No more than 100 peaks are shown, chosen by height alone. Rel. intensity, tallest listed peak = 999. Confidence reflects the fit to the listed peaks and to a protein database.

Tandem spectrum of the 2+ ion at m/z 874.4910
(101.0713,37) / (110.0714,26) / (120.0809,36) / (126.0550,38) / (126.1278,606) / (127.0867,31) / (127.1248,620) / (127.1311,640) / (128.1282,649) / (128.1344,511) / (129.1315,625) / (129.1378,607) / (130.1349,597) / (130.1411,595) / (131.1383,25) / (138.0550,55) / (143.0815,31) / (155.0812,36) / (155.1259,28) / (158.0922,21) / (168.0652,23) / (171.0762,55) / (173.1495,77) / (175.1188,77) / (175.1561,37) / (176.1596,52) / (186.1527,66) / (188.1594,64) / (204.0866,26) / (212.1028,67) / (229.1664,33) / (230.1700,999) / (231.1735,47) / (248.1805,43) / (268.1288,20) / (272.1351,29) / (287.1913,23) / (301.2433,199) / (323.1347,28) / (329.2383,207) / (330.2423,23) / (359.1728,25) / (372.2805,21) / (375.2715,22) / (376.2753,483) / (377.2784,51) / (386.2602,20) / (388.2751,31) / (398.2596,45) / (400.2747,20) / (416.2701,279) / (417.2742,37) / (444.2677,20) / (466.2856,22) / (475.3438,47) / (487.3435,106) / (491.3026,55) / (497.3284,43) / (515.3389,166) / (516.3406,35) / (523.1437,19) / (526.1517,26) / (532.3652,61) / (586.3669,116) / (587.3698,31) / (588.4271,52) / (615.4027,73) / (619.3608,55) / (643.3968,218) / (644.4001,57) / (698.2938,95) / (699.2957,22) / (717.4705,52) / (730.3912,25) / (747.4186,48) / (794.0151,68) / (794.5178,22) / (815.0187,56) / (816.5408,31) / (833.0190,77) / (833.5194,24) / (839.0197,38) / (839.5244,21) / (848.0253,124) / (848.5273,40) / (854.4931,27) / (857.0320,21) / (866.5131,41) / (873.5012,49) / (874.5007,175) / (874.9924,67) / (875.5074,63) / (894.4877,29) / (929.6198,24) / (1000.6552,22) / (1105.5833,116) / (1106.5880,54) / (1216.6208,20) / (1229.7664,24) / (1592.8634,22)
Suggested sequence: [TMT6plex]-VSVQPNFQQDK[TMT6plex] (near certain)
Mods: a TMT 6/10/11-plex tag on the N-terminus and a TMT 6/10/11-plex tag on K11
Mass error: +0.2 ppm
Bonds covered: 9 of 10
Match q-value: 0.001
From protein: Prostaglandin-H2 D-isomerase (PTGDS, P41222)
Organism: Homo sapiens
Specificity: one end was not made by the enzyme
Residues whose order the peaks leave open: P5-N6
Ion assignments: [(101.07, "immonium Q"), (120.08, "immonium F"), (126.13, "tag reporter"), (127.12, "tag reporter"), (127.13, "tag reporter"), (128.13, "tag reporter"), (128.13, "tag reporter"), (129.13, "tag reporter"), (129.14, "tag reporter"), (130.13, "tag reporter"), (130.14, "tag reporter"), (131.14, "tag reporter"), (230.17, "whole tag"), (231.17, "whole tag M+1"), (301.24, "a1"), (329.24, "b1"), (330.24, "b1 M+1"), (359.17, "int. PNF"), (376.28, "y1"), (377.28, "y1 M+1"), (388.28, "a2"), (398.26, "b2-H2O"), (416.27, "b2"), (417.27, "b2 M+1"), (487.34, "a3"), (491.30, "y2"), (497.33, "b3-H2O"), (515.34, "b3"), (516.34, "b3 M+1"), (615.40, "a4"), (619.36, "y3"), (643.40, "b4"), (644.40, "b4 M+1"), (730.39, "y4-NH3"), (747.42, "y4"), (854.49, "b6"), (894.49, "y5"), (1105.58, "y7"), (1106.59, "y7 M+1"), (1216.62, "y8-NH3")]

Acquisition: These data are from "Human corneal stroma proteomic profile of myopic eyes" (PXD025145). The sample was sourced from Homo sapiens. Conditions of this sample: run type: fraction series; material: corneal stroma tissue (surgical lenticule); clinical group: myopia; tmt channels: low myopia (3 pools) and high myopia (3 pools); fraction: fraction 8. Digestion of the proteins employed trypsin. Fragmentation by HCD; spectra measured on Q Exactive.